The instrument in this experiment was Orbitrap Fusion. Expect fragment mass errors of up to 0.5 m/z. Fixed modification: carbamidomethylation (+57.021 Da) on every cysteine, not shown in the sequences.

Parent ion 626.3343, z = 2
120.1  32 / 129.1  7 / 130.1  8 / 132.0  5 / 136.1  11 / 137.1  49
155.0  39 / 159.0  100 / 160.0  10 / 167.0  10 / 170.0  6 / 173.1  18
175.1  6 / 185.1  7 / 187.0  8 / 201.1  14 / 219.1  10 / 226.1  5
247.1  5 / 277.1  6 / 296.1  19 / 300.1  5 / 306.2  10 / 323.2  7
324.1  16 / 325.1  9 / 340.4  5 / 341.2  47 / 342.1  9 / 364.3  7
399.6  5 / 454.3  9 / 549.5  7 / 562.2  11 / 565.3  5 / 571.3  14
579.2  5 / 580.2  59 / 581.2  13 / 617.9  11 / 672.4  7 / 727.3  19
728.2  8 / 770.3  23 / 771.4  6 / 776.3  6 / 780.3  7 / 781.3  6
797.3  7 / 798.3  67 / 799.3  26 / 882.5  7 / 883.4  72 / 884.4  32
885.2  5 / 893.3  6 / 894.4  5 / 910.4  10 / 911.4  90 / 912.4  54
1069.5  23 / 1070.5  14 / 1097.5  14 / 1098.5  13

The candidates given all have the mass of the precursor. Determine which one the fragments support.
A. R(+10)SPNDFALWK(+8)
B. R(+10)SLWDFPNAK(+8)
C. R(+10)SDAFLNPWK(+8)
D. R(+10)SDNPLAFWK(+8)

A, peptide R(+10)SPNDFALWK(+8).

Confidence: 99%
Ion assignments:
120.1,immonium F
137.1,y1-H2O
155.0,y1
159.0,immonium W
226.1,a2
324.1,y2-NH3
341.2,y2
454.3,y3
562.2,b5-H2O
580.2,b5
581.2,b5 M+1
672.4,y5
727.3,b6
728.2,b6 M+1
770.3,y6-NH3 or a7
780.3,b7-H2O
798.3,b7
799.3,b7 M+1
883.4,a8 or y7-H2O
893.3,b8-H2O
911.4,b8
912.4,b8 M+1
1069.5,a9
1097.5,b9